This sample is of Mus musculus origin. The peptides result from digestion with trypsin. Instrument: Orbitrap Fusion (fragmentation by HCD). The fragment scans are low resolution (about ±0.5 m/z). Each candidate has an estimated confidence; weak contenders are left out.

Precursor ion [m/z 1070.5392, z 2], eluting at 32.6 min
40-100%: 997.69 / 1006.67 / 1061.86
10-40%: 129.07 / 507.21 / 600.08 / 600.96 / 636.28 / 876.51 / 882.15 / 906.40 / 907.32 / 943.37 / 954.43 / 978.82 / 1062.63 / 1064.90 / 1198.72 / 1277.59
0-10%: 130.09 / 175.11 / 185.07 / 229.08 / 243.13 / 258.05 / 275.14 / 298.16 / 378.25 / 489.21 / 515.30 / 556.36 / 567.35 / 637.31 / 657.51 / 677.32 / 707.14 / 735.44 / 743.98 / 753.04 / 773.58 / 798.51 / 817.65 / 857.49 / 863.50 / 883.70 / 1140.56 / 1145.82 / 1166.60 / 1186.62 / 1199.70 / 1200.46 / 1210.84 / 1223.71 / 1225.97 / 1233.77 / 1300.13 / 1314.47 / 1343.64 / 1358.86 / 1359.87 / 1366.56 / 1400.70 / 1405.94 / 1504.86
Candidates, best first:
* ALLEEIERHGEKVEECQK (very high, 99%)
PTMs: none
Elemental formula: C90H150N26O32S
Calculated monoisotopic mass: 2139.0630 Da
Precursor mass error: +0.4 ppm
Backbone bonds with an ion: 13 of 17
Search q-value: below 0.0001
Protein: Plectin (Plec, Q9QXS1)
Observed mass: 2139.064 Da
Peaks accounted for: y1-H2O 129.07; b2 185.07; y2-NH3 258.05; y2 275.14; b3 298.16; y3 378.25; y4-H2O 489.21; y4 507.21; b5 556.36; y5 636.28; y5 13C 637.31; y6 735.44; b13++ 753.04; b7 798.51; b14++ 817.65; y14++ 857.49; y7 863.50; b15++ 882.15; b8 954.43; y16++ 978.82; b17++ 997.69; parent-H2O++ 1061.86; y10 1186.62; b11 1277.59; b13 1504.86